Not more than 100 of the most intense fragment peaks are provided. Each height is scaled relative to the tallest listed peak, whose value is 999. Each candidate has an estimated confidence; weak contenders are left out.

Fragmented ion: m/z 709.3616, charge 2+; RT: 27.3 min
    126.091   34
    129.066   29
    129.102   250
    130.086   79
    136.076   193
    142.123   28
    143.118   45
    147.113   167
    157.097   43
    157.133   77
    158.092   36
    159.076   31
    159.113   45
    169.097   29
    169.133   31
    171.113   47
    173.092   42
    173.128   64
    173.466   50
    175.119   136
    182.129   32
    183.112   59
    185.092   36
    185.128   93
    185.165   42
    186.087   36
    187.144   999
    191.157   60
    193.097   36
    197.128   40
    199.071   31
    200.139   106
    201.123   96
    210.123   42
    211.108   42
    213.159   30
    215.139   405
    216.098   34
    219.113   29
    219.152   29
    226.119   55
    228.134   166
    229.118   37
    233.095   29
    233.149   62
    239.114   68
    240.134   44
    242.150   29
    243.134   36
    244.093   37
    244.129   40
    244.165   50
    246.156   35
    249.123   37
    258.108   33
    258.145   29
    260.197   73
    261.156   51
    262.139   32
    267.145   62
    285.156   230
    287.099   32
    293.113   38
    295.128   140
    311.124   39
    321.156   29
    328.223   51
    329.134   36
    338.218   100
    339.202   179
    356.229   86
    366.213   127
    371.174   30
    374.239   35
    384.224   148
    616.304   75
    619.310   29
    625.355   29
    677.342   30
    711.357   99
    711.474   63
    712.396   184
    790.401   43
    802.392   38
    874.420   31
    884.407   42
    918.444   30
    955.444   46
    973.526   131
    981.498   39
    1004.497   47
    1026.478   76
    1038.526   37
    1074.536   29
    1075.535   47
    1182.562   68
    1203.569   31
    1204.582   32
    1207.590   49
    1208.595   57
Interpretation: TIESLDQEQLNK (0.99)
Modified residues: none; Molecular formula: C59H100N16O24; Calculated monoisotopic mass: 1416.7096 Da; Explained intensity: 32%; Measured neutral mass: 1416.709 Da; Residues whose order the peaks leave open: T1-I2, S4-L5, D6-Q9
Peak assignments: 187.14 (a(2)); 215.14 (b(2)); 129.10 (y(1)-H2O); 147.11 (y(1)); 356.23 (y(3)-H2O); 130.09 (y(1)-NH3); 1026.48 (b(9)-H2O); 261.16 (y(2)); 244.13 (y(2)-NH3); 197.13 (b(2)-H2O); 374.24 (y(3)); 1204.58 (y(10) isotope); 874.42 (y(7)); 1203.57 (y(10)); 1074.54 (y(9))

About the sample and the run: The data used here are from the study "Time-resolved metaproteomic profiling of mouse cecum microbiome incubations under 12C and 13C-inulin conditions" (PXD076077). enzyme=trypsin. Precursors were fragmented using HCD; instrument: Orbitrap Fusion.